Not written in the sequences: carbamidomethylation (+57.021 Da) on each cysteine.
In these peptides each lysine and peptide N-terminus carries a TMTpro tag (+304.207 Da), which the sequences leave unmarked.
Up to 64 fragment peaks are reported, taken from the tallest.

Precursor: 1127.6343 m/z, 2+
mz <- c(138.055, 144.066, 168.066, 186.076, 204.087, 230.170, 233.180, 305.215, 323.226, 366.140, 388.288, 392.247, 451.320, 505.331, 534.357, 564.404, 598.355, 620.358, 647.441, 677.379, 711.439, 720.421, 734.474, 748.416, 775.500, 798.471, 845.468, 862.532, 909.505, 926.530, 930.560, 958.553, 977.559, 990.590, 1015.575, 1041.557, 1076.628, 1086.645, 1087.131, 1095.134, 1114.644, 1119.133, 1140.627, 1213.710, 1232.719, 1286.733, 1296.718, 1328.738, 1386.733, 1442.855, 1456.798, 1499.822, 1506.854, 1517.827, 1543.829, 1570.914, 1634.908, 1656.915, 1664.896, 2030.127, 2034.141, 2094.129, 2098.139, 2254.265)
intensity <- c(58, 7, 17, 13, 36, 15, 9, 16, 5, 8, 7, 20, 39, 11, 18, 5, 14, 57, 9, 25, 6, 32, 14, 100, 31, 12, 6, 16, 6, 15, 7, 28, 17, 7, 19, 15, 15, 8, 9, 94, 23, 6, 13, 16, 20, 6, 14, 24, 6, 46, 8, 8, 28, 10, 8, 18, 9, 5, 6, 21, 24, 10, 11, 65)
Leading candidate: SLDGAPIGVVDQSLM[Oxidation]K (confident)
Modifications: oxidation on M15
Elemental formula: C86[13C]14H170N20[15N]4O31S
Monoisotopic mass: 2253.2536 Da
Bonds covered: 15 of 15
Protein match: Erythrocyte membrane protein band 4.1-like 2 (Epb41l2, A0A0G2K162)
Organism: Rattus norvegicus
Stretches of unproven order: none
Fragment matches:
intact tag	305.22
b1	392.25
y1	451.32
b2	505.33
y2-CH4SO	534.36
y2	598.36
b3	620.36
y3-CH4SO	647.44
b4	677.38
y3	711.44
a5	720.42
y4-CH4SO	734.47
b5	748.42
y4	798.47
b6	845.47
y5-CH4SO	862.53
y5-NH3	909.51
y5	926.53
a7	930.56
b7	958.55
y6-CH4SO	977.56
b8	1015.58
y6	1041.56
y7-CH4SO	1076.63
a9	1086.65
b9	1114.64
y7	1140.63
b10	1213.71
y9-CH4SO	1232.72
y9	1296.72
b11	1328.74
y11-CH4SO	1442.86
b12	1456.80
y11	1506.85
b13	1543.83
y13-CH4SO	1570.91
y13	1634.91
b14	1656.92
precursor	2254.27

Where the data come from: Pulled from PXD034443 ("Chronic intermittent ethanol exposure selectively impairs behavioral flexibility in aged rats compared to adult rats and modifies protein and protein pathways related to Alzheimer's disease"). Biological source: Rattus norvegicus. The proteins underwent trypsin digestion. Instrument used: Q Exactive HF.